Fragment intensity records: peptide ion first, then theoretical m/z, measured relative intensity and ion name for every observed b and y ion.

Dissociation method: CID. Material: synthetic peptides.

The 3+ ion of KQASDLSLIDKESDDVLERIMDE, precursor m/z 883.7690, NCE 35
263.087	5	y2
394.128	5	y3
415.230	3	b4
502.758	3	y8(2+)
530.257	10	b5
600.335	5	b11(2+)
643.341	8	b6
661.301	5	y11(2+)
663.313	28	y5
664.856	38	b12(2+)
708.372	8	b13(2+)
725.822	5	y12(2+)
730.373	15	b7
765.886	100	b14(2+)
789.869	30	y13(2+)
792.356	38	y6
823.399	60	b15(2+)
843.457	28	b8
847.383	20	y14(2+)
872.934	20	b16(2+)
903.925	12	y15(2+)
905.440	65	y7
929.476	25	b17(2+)
956.541	30	b9
960.467	5	y16(2+)
993.997	25	b18(2+)
1004.508	65	y8
1060.525	43	y18(2+)
1071.568	47	b10
1118.038	10	y19(2+)
1119.535	63	y9
1128.589	45	b20(2+)
1161.554	33	y20(2+)
1194.110	23	b21(2+)
1197.073	73	y21(2+)
1199.663	10	b11
1234.562	10	y10
1261.102	90	y22(2+)
1321.594	33	y11
1328.706	3	b12
1450.637	18	y12
1578.732	5	y13
1693.759	3	y14

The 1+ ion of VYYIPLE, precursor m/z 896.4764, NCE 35
261.145	1	y2
263.139	5	b2
358.197	100	y3
426.202	45	b3
471.281	8	y4
539.286	45	b4
634.345	6	y5
636.339	9	b5
749.423	19	b6

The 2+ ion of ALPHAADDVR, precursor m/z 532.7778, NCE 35
175.119	2	y1
274.187	41	y2
389.214	2	y3
392.191	2	y7(2+)
419.240	2	b4
440.717	100	y8(2+)
490.277	3	b5
504.241	2	y4
575.278	4	y5
646.315	7	y6
676.341	2	b7
783.374	3	y7
791.368	34	b8
880.427	6	y8

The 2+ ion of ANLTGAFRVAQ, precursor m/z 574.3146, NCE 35
186.087	12	b2
218.114	13	y2
299.171	17	b3
317.182	8	y3
346.198	1	y6(2+)
374.709	4	y7(2+)
400.219	28	b4
416.227	2	b8(2+)
425.233	4	y8(2+)
457.241	13	b5
465.761	4	b9(2+)
473.283	33	y4
481.775	26	y9(2+)
501.280	15	b10(2+)
528.278	16	b6
538.796	12	y10(2+)
620.352	56	y5
675.346	7	b7
691.389	23	y6
748.410	100	y7
831.447	33	b8
849.458	76	y8
930.516	38	b9
962.542	14	y9
1001.553	76	b10

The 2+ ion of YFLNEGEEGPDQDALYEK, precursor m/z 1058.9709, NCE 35
311.139	3	b2
424.223	3	b3
439.219	23	y3
538.266	4	b4
539.756	3	y9(2+)
552.303	12	y4
623.340	16	y5
667.309	11	b5
724.330	3	b6
725.820	2	y13(2+)
738.367	15	y6
790.342	5	y14(2+)
847.363	16	y15(2+)
853.373	8	b7
866.425	16	y7
903.905	42	y16(2+)
977.439	4	y17(2+)
981.452	3	y8
982.415	19	b8
1039.437	9	b9
1078.505	34	y9
1135.527	100	y10
1136.490	65	b10
1251.516	9	b11
1264.569	36	y11
1379.575	3	b12
1393.612	12	y12
1450.633	49	y13
1494.602	8	b13
1565.639	5	b14
1579.676	14	y14
1678.723	12	b15
1693.719	9	y15
1806.803	2	y16
1841.786	5	b16
1953.871	1	y17
1970.829	2	b17

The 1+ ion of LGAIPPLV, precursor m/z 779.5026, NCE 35
328.223	5	y3
425.276	100	y4
452.287	2	b5
538.360	4	y5
662.424	13	b7

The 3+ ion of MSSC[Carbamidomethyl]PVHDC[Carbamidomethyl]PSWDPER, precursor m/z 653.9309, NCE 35
219.080	5	b2
351.664	3	y5(2+)
401.214	28	y3
443.706	16	y7(2+)
457.678	1	b8(2+)
466.142	4	b4
516.241	12	y4
523.722	13	y8(2+)
537.694	5	b9(2+)
563.195	3	b5
581.235	12	y9(2+)
586.220	3	b10(2+)
629.736	8	b11(2+)
662.264	2	b6
699.299	2	y11(2+)
702.321	14	y5
722.776	4	b12(2+)
747.825	48	y12(2+)
780.289	22	b13(2+)
789.353	5	y6
799.323	2	b7
827.840	18	y13(2+)
828.816	6	b14(2+)
871.357	100	y14(2+)
886.405	11	y7
893.337	1	b15(2+)
914.872	78	y15(2+)
1046.436	4	y8
1074.380	6	b9
1161.463	2	y9

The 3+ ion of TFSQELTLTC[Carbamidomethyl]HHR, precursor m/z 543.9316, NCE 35
249.123	7	b2
449.237	1	y3
462.727	2	y7(2+)
519.269	2	y8(2+)
583.790	3	y9(2+)
647.820	4	y10(2+)
691.336	100	y11(2+)
764.870	3	y12(2+)

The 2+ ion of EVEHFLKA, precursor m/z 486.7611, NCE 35
218.150	2	y2
422.240	1	y7(2+)
442.237	3	b7(2+)
478.302	100	y4
615.361	2	y5
744.404	3	y6
755.372	4	b6

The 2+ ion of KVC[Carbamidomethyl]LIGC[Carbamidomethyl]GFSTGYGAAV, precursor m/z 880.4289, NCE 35
317.182	4	y4
388.201	3	b3
480.245	5	y5
501.285	10	b4
537.267	8	y6
612.299	2	b11(2+)
614.369	59	b5
638.314	8	y7
640.810	2	b12(2+)
671.391	8	b6
722.342	10	b13(2+)
725.346	18	y8
750.852	4	b14(2+)
786.371	62	b15(2+)
821.889	100	b16(2+)
831.422	26	b7
872.415	7	y9
888.443	3	b8
929.436	12	y10
1035.511	25	b9
1089.467	8	y11
1122.543	11	b10
1146.488	55	y12
1223.591	15	b11
1259.573	8	y13
1280.613	9	b12
1372.657	5	y14
1443.676	20	b13
1500.697	3	b14
1532.687	3	y15
1571.734	2	b15

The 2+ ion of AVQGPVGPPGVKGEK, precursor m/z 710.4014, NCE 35
276.155	2	y2
299.171	8	b3
333.177	18	y3
356.193	8	b4
406.237	1	y8(2+)
434.748	10	y9(2+)
453.246	4	b5
461.272	15	y4
532.809	18	y11(2+)
552.314	21	b6
560.340	7	y5
561.319	65	y12(2+)
572.827	1	b13(2+)
609.336	19	b7
617.362	49	y6
625.349	58	y13(2+)
637.349	2	b14(2+)
674.883	7	y14(2+)
714.414	2	y7
803.441	1	b9
811.467	89	y8
860.462	2	b10
868.489	100	y9
959.531	18	b11
967.557	6	y10
1064.610	60	y11
1087.626	10	b12
1121.631	89	y12
1144.647	4	b13
1249.690	4	y13
1273.690	24	b14

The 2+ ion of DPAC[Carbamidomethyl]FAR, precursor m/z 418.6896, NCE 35
175.119	10	y1
213.087	27	b2
246.156	18	y2
277.131	3	y4(2+)
284.124	41	b3
312.650	29	y5(2+)
361.176	78	y6(2+)
393.224	62	y3
444.155	23	b4
553.255	100	y4
591.223	7	b5
624.292	76	y5
662.260	10	b6

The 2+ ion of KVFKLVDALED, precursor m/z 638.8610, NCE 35
228.171	2	b2
263.087	10	y2
358.247	3	b6(2+)
375.239	7	b3
376.171	9	y3
415.760	1	b7(2+)
447.209	8	y4
451.745	4	y8(2+)
503.334	13	b4
507.821	19	b9(2+)
525.279	6	y9(2+)
562.235	21	y5
572.342	92	b10(2+)
574.814	6	y10(2+)
616.418	100	b5
661.304	6	y6
715.487	35	b6
774.388	11	y7
830.513	22	b7
901.551	22	b8
902.483	15	y8
1014.635	50	b9
1049.551	23	y9
1143.677	2	b10
1148.620	20	y10

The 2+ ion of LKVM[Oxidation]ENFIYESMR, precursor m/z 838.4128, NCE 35
242.186	14	b2
341.255	18	b3
366.191	5	b6(2+)
393.191	18	y3
399.694	14	y6(2+)
473.229	23	y7(2+)
488.290	14	b4
522.234	32	y4
577.799	23	b9(2+)
594.771	9	y9(2+)
617.333	14	b5
642.321	14	b10(2+)
668.289	27	y10(2+)
685.297	77	y5
685.837	18	b11(2+)
717.823	23	y11(2+)
731.376	86	b6
751.357	36	b12(2+)
781.871	100	y12(2+)
798.381	68	y6
945.450	27	y7
991.528	27	b8
1059.493	36	y8
1154.591	9	b9
1188.535	27	y9
1283.634	18	b10
1335.571	45	y10
1370.666	32	b11
1434.639	91	y11
1501.707	14	b12